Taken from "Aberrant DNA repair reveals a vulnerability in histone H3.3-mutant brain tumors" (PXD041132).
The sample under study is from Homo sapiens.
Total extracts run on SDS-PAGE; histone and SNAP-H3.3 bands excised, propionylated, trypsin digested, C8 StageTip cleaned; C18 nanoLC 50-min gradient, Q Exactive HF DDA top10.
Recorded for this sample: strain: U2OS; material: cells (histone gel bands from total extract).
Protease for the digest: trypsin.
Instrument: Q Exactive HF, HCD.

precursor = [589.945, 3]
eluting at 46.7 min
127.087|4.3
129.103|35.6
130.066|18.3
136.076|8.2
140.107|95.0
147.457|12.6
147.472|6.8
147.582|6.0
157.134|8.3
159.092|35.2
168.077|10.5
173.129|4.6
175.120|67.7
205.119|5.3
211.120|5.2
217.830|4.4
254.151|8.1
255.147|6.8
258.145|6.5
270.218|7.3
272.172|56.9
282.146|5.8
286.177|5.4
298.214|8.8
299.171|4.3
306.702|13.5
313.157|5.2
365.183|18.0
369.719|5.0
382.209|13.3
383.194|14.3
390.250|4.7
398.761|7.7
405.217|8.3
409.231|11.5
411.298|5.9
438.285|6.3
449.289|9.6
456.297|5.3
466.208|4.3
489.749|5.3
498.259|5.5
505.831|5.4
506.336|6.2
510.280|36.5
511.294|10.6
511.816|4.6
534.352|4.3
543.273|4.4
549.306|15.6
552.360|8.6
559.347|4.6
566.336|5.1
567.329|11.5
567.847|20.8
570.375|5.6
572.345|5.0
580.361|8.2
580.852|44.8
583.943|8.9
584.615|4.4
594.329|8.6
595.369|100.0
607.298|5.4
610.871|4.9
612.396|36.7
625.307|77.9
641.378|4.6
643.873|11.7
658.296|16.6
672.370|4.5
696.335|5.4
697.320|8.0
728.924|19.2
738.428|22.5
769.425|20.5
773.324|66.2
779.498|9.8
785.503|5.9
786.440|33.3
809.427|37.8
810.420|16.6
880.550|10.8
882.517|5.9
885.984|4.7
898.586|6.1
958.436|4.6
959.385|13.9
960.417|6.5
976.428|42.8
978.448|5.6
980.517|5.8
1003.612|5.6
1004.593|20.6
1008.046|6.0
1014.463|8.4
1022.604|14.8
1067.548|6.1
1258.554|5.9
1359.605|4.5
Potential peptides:
#1 AREWDDWK(prop)DTHPR (confidence 90%)
Modified residues: propionylation on K8
Calculated mass: 1766.8125 Da
Intensity explained: 33%
Bonds covered: 9 of 12
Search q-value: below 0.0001
Neutral mass: 1766.813 Da
Order taken from the database: A1-W4
Assigned peaks:
* 159.092 = immonium W
* 175.120 = y1
* 205.119 = y3²⁺
* 211.120 = b2-NH3
* 255.147 = y2-NH3
* 272.172 = y2
* 313.157 = y5²⁺
* 405.217 = y6²⁺
* 409.231 = y3
* 489.749 = y7-NH3²⁺
* 498.259 = y7²⁺
* 510.280 = y4
* 543.273 = b4
* 583.943 = prec-H2O³⁺
* 607.298 = y5-H2O
* 625.307 = y5
* 658.296 = b5
* 697.320 = y10-H2O²⁺
* 773.324 = b6
* 809.427 = y6
* 1258.554 = b9
* 1359.605 = b10